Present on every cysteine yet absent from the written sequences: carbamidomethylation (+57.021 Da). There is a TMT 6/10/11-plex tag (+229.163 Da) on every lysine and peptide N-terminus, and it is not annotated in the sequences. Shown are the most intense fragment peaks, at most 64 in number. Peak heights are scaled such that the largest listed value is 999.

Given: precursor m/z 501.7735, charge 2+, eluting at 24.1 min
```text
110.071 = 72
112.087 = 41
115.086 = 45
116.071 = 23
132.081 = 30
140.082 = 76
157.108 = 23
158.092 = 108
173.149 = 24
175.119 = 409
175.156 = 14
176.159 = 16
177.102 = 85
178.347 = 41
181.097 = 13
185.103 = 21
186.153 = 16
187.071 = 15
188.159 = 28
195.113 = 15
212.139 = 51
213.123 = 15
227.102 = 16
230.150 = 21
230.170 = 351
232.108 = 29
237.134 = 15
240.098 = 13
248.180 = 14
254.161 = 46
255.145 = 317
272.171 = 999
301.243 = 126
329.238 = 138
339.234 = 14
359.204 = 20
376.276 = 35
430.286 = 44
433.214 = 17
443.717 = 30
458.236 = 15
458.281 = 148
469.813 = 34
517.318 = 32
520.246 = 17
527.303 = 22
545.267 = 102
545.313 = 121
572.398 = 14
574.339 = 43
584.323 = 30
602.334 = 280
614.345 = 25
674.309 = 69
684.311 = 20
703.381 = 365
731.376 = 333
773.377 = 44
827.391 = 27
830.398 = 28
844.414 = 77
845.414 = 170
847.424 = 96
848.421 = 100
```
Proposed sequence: VESGEPR (confidence 99%)
Formula: C39[13C]4H72N11[15N]O15
Monoisotopic mass: 1001.5345 Da
Explained intensity: 74%
From protein: Protein zwilch homolog (ZWILCH, Q9H900)
Protein positions: 253-259
Residues whose order the peaks leave open: none
What each peak is: 112.087 -> Imm-R-NH3, 157.108 -> y1-H2O, 158.092 -> y1-NH3, 175.119 -> y1, 187.071 -> int. GE, 227.102 -> int. EP, 230.170 -> intact tag, 254.161 -> y2-H2O, 255.145 -> y2-NH3, 272.171 -> y2, 301.243 -> a1, 329.238 -> b1, 430.286 -> a2, 458.236 -> y4, 458.281 -> b2, 517.318 -> a3, 527.303 -> b3-H2O, 545.267 -> y5, 545.313 -> b3, 574.339 -> a4, 584.323 -> b4-H2O, 602.334 -> b4, 674.309 -> y6, 703.381 -> a5, 731.376 -> b5

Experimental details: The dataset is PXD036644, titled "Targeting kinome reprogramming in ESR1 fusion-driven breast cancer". The study's record names Homo sapiens and Mus musculus. Conditions of this sample: material: patient-derived xenograft tumor; clinical group: ER-positive breast cancer; fraction: 05. The protease here was trypsin. The peptide ions were fragmented by HCD; the mass spectrometer was LTQ Orbitrap.